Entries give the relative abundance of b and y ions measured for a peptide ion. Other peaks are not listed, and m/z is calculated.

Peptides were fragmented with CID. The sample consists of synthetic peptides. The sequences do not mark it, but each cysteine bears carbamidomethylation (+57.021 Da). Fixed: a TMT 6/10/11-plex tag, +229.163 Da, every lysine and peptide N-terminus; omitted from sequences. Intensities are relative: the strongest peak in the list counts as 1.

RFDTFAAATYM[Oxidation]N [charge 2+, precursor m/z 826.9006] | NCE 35
mz=386.271 int=0.10 [b1]
mz=443.159 int=0.14 [y3]
mz=519.782 int=0.19 [b7(2+)]
mz=544.207 int=0.14 [y4]
mz=555.301 int=0.19 [b8(2+)]
mz=605.825 int=0.19 [b9(2+)]
mz=615.244 int=0.10 [y5]
mz=648.367 int=0.67 [b3]
mz=686.281 int=0.10 [y6]
mz=687.356 int=0.38 [b10(2+)]
mz=749.414 int=0.19 [b4]
mz=757.319 int=0.14 [y7]
mz=760.874 int=1.00 [b11(2+)]
mz=896.483 int=0.10 [b5]
mz=967.520 int=0.19 [b6]
mz=1005.435 int=0.10 [y9]
mz=1038.557 int=0.19 [b7]
mz=1109.594 int=0.29 [b8]
mz=1210.642 int=0.10 [b9]
mz=1373.705 int=0.10 [b10]

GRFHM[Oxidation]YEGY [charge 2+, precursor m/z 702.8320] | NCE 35
mz=287.192 int=0.01 [b1]
mz=364.214 int=0.10 [b4(2+)]
mz=368.145 int=0.01 [y3]
mz=437.731 int=0.12 [b5(2+)]
mz=443.293 int=0.08 [b2]
mz=519.263 int=0.16 [b6(2+)]
mz=531.209 int=0.03 [y4]
mz=559.740 int=0.02 [y8(2+)]
mz=583.784 int=1.00 [b7(2+)]
mz=590.361 int=0.12 [b3]
mz=612.295 int=0.21 [b8(2+)]
mz=678.244 int=0.03 [y5]
mz=727.420 int=0.14 [b4]
mz=815.303 int=0.06 [y6]
mz=874.456 int=0.03 [b5]
mz=962.371 int=0.03 [y7]
mz=1166.561 int=0.01 [b7]

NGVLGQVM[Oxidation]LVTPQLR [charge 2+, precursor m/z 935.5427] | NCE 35
mz=288.203 int=0.03 [y2]
mz=344.213 int=0.18 [b1]
mz=401.235 int=0.29 [b2]
mz=416.262 int=0.05 [y3]
mz=487.279 int=0.05 [y8(2+)]
mz=500.303 int=0.79 [b3]
mz=513.314 int=0.71 [y4]
mz=600.842 int=0.03 [y10(2+)]
mz=613.387 int=0.74 [b4]
mz=614.362 int=1.00 [y5]
mz=670.409 int=0.24 [b5]
mz=713.430 int=0.37 [y6]
mz=798.467 int=0.55 [b6]
mz=826.515 int=0.50 [y7]
mz=897.536 int=0.68 [b7]
mz=973.550 int=0.24 [y8]
mz=1044.571 int=0.24 [b8]
mz=1072.618 int=0.18 [y9]
mz=1157.655 int=0.32 [b9]
mz=1200.677 int=0.13 [y10]
mz=1256.723 int=0.66 [b10]
mz=1257.698 int=0.74 [y11]
mz=1357.771 int=0.61 [b11]
mz=1370.782 int=0.42 [y12]
mz=1469.851 int=0.05 [y13]
mz=1526.872 int=0.18 [y14]
mz=1582.882 int=0.11 [b13]
mz=1695.967 int=0.16 [b14]

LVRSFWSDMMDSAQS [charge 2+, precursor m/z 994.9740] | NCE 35
mz=343.254 int=0.02 [b1]
mz=442.323 int=0.01 [b2]
mz=598.424 int=0.01 [b3]
mz=610.835 int=0.20 [b8(2+)]
mz=638.245 int=0.01 [y6]
mz=676.355 int=0.10 [b9(2+)]
mz=685.456 int=0.02 [b4]
mz=741.875 int=0.09 [b10(2+)]
mz=769.286 int=0.05 [y7]
mz=774.316 int=0.05 [y13(2+)]
mz=799.389 int=0.99 [b11(2+)]
mz=823.851 int=0.01 [y14(2+)]
mz=832.524 int=0.06 [b5]
mz=842.905 int=0.16 [b12(2+)]
mz=878.423 int=0.23 [b13(2+)]
mz=884.312 int=0.09 [y8]
mz=942.453 int=1.00 [b14(2+)]
mz=971.344 int=0.12 [y9]
mz=1018.604 int=0.04 [b6]
mz=1105.636 int=0.02 [b7]
mz=1220.662 int=0.15 [b8]
mz=1304.492 int=0.01 [y11]
mz=1351.703 int=0.04 [b9]
mz=1482.744 int=0.02 [b10]
mz=1547.625 int=0.02 [y13]
mz=1597.770 int=0.01 [b11]
mz=1646.694 int=0.02 [y14]
mz=1684.802 int=0.02 [b12]
mz=1755.840 int=0.02 [b13]

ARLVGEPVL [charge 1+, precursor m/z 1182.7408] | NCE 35
mz=457.266 int=0.05 [y4]
mz=570.393 int=0.02 [b3]
mz=669.461 int=0.03 [b4]
mz=726.482 int=0.19 [b5]
mz=855.525 int=1.00 [b6]
mz=882.541 int=0.03 [y8]
mz=952.578 int=0.02 [b7]
mz=1051.646 int=0.14 [b8]

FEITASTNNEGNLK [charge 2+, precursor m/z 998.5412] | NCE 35
mz=376.276 int=0.39 [y1]
mz=377.239 int=0.25 [b1]
mz=489.360 int=0.20 [y2]
mz=506.281 int=1.00 [b2]
mz=603.403 int=0.09 [y3]
mz=619.365 int=0.65 [b3]
mz=660.424 int=0.63 [y4]
mz=689.362 int=0.02 [y11(2+)]
mz=720.413 int=0.63 [b4]
mz=745.904 int=0.02 [y12(2+)]
mz=789.467 int=0.21 [y5]
mz=791.450 int=0.67 [b5]
mz=810.426 int=0.04 [y13(2+)]
mz=878.482 int=0.38 [b6]
mz=903.510 int=0.32 [y6]
mz=979.530 int=0.13 [b7]
mz=1017.553 int=0.29 [y7]
mz=1093.573 int=0.17 [b8]
mz=1118.600 int=0.46 [y8]
mz=1205.632 int=0.93 [y9]
mz=1207.616 int=0.24 [b9]
mz=1276.669 int=0.60 [y10]
mz=1336.658 int=0.36 [b10]
mz=1377.717 int=0.90 [y11]
mz=1393.680 int=0.08 [b11]
mz=1490.801 int=0.39 [y12]
mz=1507.723 int=0.18 [b12]
mz=1619.844 int=0.22 [y13]
mz=1620.807 int=0.35 [b13]

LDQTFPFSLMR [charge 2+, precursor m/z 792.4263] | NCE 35
mz=327.176 int=0.01 [y5(2+)]
mz=343.254 int=0.32 [b1]
mz=419.243 int=0.01 [y3]
mz=449.236 int=0.03 [y7(2+)]
mz=458.281 int=1.00 [b2]
mz=499.760 int=0.04 [y8(2+)]
mz=506.276 int=0.07 [y4]
mz=563.789 int=0.07 [y9(2+)]
mz=586.340 int=0.13 [b3]
mz=621.303 int=0.03 [y10(2+)]
mz=653.344 int=0.03 [y5]
mz=687.387 int=0.17 [b4]
mz=750.397 int=0.45 [y6]
mz=834.456 int=0.63 [b5]
mz=897.465 int=0.31 [y7]
mz=931.509 int=0.01 [b6]
mz=998.513 int=0.30 [y8]
mz=1078.577 int=0.12 [b7]
mz=1126.571 int=0.75 [y9]
mz=1165.609 int=0.07 [b8]
mz=1241.598 int=0.29 [y10]
mz=1278.693 int=0.08 [b9]
mz=1409.734 int=0.13 [b10]

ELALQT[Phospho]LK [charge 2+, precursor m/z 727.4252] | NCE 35
mz=359.213 int=0.17 [b1]
mz=376.276 int=0.76 [y1]
mz=456.262 int=0.02 [y5(2+)]
mz=472.297 int=0.23 [b2]
mz=489.360 int=1.00 [y2]
mz=491.780 int=0.38 [y6(2+)]
mz=543.334 int=0.25 [b3]
mz=548.322 int=0.04 [y7(2+)]
mz=656.418 int=0.52 [b4]
mz=670.374 int=0.67 [y3]
mz=784.477 int=0.24 [b5]
mz=798.432 int=0.02 [y4]
mz=911.516 int=0.11 [y5]
mz=965.491 int=0.03 [b6]
mz=982.554 int=0.09 [y6]
mz=1078.575 int=0.06 [b7]
mz=1095.638 int=0.08 [y7]

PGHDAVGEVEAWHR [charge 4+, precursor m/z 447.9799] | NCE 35
mz=175.119 int=0.09 [y1]
mz=249.632 int=0.06 [y3(2+)]
mz=261.155 int=0.13 [b3(2+)]
mz=285.151 int=0.17 [y4(2+)]
mz=309.487 int=0.03 [y7(3+)]
mz=312.178 int=0.17 [y2]
mz=318.669 int=0.37 [b4(2+)]
mz=327.223 int=0.01 [b1]
mz=328.495 int=0.01 [y8(3+)]
mz=349.672 int=0.07 [y5(2+)]
mz=354.187 int=0.25 [b5(2+)]
mz=384.244 int=0.14 [b2]
mz=385.196 int=0.05 [y10(3+)]
mz=399.206 int=0.12 [y6(2+)]
mz=403.722 int=0.23 [b6(2+)]
mz=423.539 int=0.03 [y11(3+)]
mz=432.232 int=0.22 [b7(2+)]
mz=469.225 int=0.03 [y12(3+)]
mz=488.232 int=0.06 [y13(3+)]
mz=492.238 int=0.13 [y8(2+)]
mz=496.754 int=1.00 [b8(2+)]
mz=498.257 int=0.39 [y3]
mz=521.303 int=0.06 [b3]
mz=538.934 int=0.10 [b13(3+)]
mz=541.773 int=0.25 [y9(2+)]
mz=546.288 int=0.31 [b9(2+)]
mz=569.294 int=0.39 [y4]
mz=577.291 int=0.17 [y10(2+)]
mz=610.809 int=0.45 [b10(2+)]
mz=634.805 int=0.20 [y11(2+)]
mz=636.330 int=0.06 [b4]
mz=646.328 int=0.15 [b11(2+)]
mz=698.337 int=0.12 [y5]
mz=707.367 int=0.03 [b5]
mz=797.405 int=0.03 [y6]
mz=806.436 int=0.03 [b6]
mz=807.897 int=0.02 [b13(2+)]
mz=983.469 int=0.02 [y8]
mz=992.500 int=0.01 [b8]